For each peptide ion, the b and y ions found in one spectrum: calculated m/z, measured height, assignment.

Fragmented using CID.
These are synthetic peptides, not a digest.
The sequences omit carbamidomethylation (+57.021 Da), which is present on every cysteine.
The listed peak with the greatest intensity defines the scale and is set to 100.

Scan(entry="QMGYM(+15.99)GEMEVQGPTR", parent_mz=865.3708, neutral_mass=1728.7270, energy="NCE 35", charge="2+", mz=[260.106, 276.167, 317.128, 373.219, 430.241, 459.229, 480.191, 552.261, 558.299, 625.779, 627.227, 657.368, 684.248, 707.310, 735.821, 786.410, 801.341, 917.451, 944.331, 1046.494, 1073.374, 1103.515, 1172.442, 1250.550, 1300.501, 1357.522, 1413.614, 1470.635, 1555.623, 1601.676], intensity=[1, 2, 2, 13, 100, 1, 6, 1, 85, 15, 10, 51, 1, 8, 13, 47, 55, 48, 5, 10, 10, 72, 14, 29, 20, 3, 4, 20, 4, 1], ion=["b2", "y2", "b3", "y3", "y4", "y8²⁺", "b4", "y10²⁺", "y5", "y11²⁺", "b5", "y6", "b6", "y12²⁺", "y13²⁺", "y7", "y14²⁺", "y8", "b8", "y9", "b9", "y10", "b10", "y11", "b11", "b12", "y12", "y13", "b14", "y14"])

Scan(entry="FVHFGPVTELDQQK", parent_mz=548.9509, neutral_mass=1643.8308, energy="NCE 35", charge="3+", mz=[202.119, 247.144, 275.171, 294.650, 316.174, 343.176, 380.695, 384.203, 392.711, 403.230, 431.219, 443.235, 507.756, 518.257, 529.280, 531.271, 564.298, 588.293, 621.811, 631.325, 631.341, 685.346, 685.841, 699.854, 749.870, 760.384, 784.414, 861.431, 885.462, 960.500, 1014.504, 1242.615], intensity=[1, 1, 4, 1, 14, 6, 9, 4, 25, 11, 68, 47, 92, 100, 4, 12, 65, 3, 34, 78, 78, 15, 15, 3, 41, 38, 52, 25, 15, 1, 14, 1], ion=["y3²⁺", "b2", "y2", "b5²⁺", "y5²⁺", "b6²⁺", "y6²⁺", "b3", "b7²⁺", "y3", "y7²⁺", "b8²⁺", "b9²⁺", "y4", "y9²⁺", "b4", "b10²⁺", "b5", "b11²⁺", "y11²⁺", "y5", "b6", "b12²⁺", "y12²⁺", "b13²⁺", "y6", "b7", "y7", "b8", "y8", "b9", "b11"])

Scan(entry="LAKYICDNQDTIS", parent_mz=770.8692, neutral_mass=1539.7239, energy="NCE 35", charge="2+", mz=[219.134, 313.223, 320.182, 375.204, 432.718, 435.209, 476.287, 489.739, 553.769, 563.267, 589.371, 611.282, 661.806, 677.310, 678.809, 714.327, 718.348, 749.401, 792.337, 864.428, 952.368, 978.471, 1065.452, 1106.530, 1221.557, 1228.515, 1322.604, 1356.610, 1427.647, 1435.689], intensity=[1, 7, 1, 1, 1, 2, 11, 1, 5, 4, 58, 8, 100, 6, 5, 2, 99, 26, 3, 19, 29, 8, 4, 21, 14, 9, 25, 2, 1, 1], ion=["y2", "b3", "y3", "b6²⁺", "b7²⁺", "y4", "b4", "b8²⁺", "b9²⁺", "y5", "b5", "b10²⁺", "b11²⁺", "y6", "y11²⁺", "y12²⁺", "b12²⁺", "b6", "y7", "b7", "y8", "b8", "y9", "b9", "b10", "y10", "b11", "y11", "y12", "b12"])

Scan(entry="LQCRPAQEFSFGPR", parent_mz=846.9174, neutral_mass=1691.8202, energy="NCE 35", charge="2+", mz=[242.150, 272.172, 329.193, 402.181, 420.206, 427.719, 476.262, 484.235, 492.240, 558.282, 563.294, 565.774, 568.280, 646.331, 655.334, 710.362, 711.335, 726.346, 726.372, 759.862, 790.375, 839.405, 854.430, 967.463, 983.473, 1038.500, 1130.541, 1135.553, 1217.573, 1291.654, 1364.642, 1421.663, 1451.685, 1518.716], intensity=[1, 2, 3, 3, 1, 1, 5, 1, 1, 19, 5, 1, 2, 6, 1, 37, 11, 11, 11, 1, 2, 9, 5, 7, 29, 4, 9, 100, 8, 1, 14, 12, 1, 3], ion=["b2", "y2", "y3", "b3", "y7²⁺", "b7²⁺", "y4", "y8²⁺", "b8²⁺", "b4", "y5", "b9²⁺", "y10²⁺", "y11²⁺", "b5", "y6", "b12²⁺", "y12²⁺", "b6", "b13²⁺", "y13²⁺", "y7", "b7", "y8", "b8", "y9", "b9", "y10", "b10", "y11", "b11", "b12", "y12", "b13"])